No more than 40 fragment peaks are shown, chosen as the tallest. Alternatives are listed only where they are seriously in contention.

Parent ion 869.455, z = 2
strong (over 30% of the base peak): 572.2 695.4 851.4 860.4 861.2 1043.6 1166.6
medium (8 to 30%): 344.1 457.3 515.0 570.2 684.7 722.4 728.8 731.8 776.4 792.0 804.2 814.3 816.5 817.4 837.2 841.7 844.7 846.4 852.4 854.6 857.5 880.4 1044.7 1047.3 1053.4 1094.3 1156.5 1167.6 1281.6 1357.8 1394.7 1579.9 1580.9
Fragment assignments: 695.4 [y5], 1166.6 [y9], 572.2 [b3], 1043.6 [b7], 860.4 [parent-H2O²⁺], 814.3 [b5], 1044.7 [b7+i], 1053.4 [y8], 1156.5 [b8], 1281.6 [y10], 344.1 [b1], 1167.6 [y9+i], 1394.7 [y11], 457.3 [b2]
Proposed sequence: (tmt)-NLDLENDILYMR, probability 0.99
Formula: C73[13C]4H125N18[15N]O24S
Calculated monoisotopic mass: 1736.8970 Da
Matched intensity: 52%
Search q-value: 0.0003
Neutral mass: 1736.895 Da

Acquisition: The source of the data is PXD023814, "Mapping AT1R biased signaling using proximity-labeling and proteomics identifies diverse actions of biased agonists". The sample material stems from Homo sapiens. Sample details: material: cells (streptavidin-enriched proximity-labeled proteins); genotype: doxycycline-inducible AT1R-APEX overexpression; extract: biotin-streptavidin enrichment; method: TMT multiplexed labeling, Orbitrap. Protease: trypsin. Frag. method: CID. Fragment m/z values are accurate only to about 0.5.